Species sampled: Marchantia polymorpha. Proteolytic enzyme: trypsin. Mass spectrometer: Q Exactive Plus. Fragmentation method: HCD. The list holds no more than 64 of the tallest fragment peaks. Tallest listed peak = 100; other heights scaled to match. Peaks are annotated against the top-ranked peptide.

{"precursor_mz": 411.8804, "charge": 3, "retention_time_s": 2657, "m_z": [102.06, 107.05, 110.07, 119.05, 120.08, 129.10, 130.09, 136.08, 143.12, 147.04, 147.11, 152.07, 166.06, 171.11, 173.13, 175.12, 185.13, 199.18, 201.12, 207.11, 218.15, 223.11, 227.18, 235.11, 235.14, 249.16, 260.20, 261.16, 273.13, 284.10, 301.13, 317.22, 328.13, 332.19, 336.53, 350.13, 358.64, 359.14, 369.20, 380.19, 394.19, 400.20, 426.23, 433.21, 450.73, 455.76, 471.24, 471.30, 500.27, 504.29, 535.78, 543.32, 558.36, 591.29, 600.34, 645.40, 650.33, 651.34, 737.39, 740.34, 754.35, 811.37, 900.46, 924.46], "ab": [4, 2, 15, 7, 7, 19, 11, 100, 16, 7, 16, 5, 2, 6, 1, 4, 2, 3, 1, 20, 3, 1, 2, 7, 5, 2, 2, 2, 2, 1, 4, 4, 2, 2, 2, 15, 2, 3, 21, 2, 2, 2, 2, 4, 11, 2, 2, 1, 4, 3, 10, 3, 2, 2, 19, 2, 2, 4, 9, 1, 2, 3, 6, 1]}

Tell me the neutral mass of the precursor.
Using (m/z − 1.00728) × 3, the mass is 1232.619 Da.

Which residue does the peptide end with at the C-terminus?
K, lysine.

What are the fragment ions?
147.11: y1 +K, 260.20: y2 +L, 317.22: y3 +G, 600.34: y6 +GPE, 737.39: y7 +H, 369.20: y7^2+, 900.46: y8 +Y, 450.73: y8^2+, 500.27: y9^2+ +V, 535.78: y10^2+ +A, 235.11: b2 +YA, 129.10: y1-H2O, 130.09: y1-NH3, 207.11: a2, 143.12: AV-CO internal, 171.11: AV internal, 273.13: YH-CO internal, 301.13: YH internal, 400.20: VYH internal, 471.24: AVYH internal, 102.06: imm E, 110.07: imm H, 136.08: imm Y

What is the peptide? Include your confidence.
YAVYHGPEGLK (99%)